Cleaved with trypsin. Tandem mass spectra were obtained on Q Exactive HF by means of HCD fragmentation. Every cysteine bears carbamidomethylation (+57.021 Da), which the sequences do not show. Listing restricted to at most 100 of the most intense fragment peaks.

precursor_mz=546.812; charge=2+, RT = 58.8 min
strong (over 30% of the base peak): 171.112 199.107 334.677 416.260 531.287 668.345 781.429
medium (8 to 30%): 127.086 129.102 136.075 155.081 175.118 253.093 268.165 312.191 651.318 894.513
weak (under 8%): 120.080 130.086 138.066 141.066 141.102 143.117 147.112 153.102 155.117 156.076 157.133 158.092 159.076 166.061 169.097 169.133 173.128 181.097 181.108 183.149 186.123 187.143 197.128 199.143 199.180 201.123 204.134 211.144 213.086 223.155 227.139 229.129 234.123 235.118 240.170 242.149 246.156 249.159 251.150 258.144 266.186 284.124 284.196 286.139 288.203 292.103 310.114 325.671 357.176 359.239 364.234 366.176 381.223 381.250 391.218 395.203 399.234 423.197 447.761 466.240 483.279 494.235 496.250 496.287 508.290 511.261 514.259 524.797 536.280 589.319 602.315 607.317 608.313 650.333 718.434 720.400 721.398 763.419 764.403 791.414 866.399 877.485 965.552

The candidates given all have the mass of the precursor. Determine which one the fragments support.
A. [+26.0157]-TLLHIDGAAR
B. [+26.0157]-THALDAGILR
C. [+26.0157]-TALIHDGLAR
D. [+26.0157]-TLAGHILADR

Option C. A count of matched b and y ions gives 5 for A, 4 for B, 15 for C and 6 for D.

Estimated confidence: 0.90
Fragment matches:
mz,ion
199.107,b2
668.345,y6
416.260,y4
171.112,a2
781.429,y7
531.287,y5
334.677,y6++
894.513,y8
175.118,y1
312.191,b3
253.093,internal-HD
651.318,y6-NH3
391.218,y7++
423.197,internal-IHDG
229.129,y2-NH3
284.196,a3
251.150,internal-IH
158.092,y1-NH3
286.139,internal-DGL
246.156,y2
310.114,internal-HDG
514.259,y5-NH3
223.155,internal-IH-CO
764.403,y7-NH3
965.552,y9
447.761,y8++
399.234,y4-NH3
877.485,y8-NH3
366.176,internal-IHD
181.097,b2-H2O
650.333,y6-H2O
364.234,internal-LIH
325.671,y6-H2O++
357.176,internal-DGLA
763.419,y7-H2O
483.279,y9++
359.239,y3
242.149,internal-GLA